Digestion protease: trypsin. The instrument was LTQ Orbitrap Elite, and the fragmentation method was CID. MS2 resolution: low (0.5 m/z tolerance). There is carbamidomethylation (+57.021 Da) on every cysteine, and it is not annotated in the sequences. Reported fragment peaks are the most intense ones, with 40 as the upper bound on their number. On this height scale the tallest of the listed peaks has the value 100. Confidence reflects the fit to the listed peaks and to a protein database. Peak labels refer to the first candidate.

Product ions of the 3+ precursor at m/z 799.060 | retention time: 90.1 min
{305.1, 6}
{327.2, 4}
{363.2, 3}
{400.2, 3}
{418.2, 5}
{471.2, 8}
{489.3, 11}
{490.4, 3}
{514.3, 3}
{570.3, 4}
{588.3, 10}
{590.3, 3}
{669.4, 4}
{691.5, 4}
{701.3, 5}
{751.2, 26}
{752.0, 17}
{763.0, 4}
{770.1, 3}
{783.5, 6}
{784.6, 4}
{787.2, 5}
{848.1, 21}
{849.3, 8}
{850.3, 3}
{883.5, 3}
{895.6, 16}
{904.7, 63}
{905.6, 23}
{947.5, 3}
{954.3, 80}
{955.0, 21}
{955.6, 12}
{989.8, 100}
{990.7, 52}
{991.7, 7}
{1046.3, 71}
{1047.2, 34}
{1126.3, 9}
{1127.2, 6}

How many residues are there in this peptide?
20 residues.

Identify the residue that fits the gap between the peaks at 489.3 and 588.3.
A difference of 99.0 is observed; it matches valine (V), residue mass 99.1.

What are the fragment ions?
669.4: y10++ | 783.5: y12++ +EV | 848.1: y13++ +E | 904.7: y14++ +I | 954.3: y15++ +V | 989.8: y16++ +A | 1046.3: y17++ +L | 1126.3: y18++ +C | 751.2: y18+++ | 305.1: b3 +SGC | 418.2: b4 +L | 489.3: b5 +A | 588.3: b6 +V | 701.3: b7 +I | 895.6: y14-H2O++ | 400.2: b4-H2O | 471.2: b5-H2O | 570.3: b6-H2O | 490.4: b5 13C

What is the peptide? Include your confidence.
SGCLAVIEEVMLDEPQYWKK [0.99]

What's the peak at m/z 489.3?
At m/z 489.3: b5, corresponding to the first 5 residues (SGCLA), charge 1+.

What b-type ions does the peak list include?
b3, b4, b5, b6 and b7.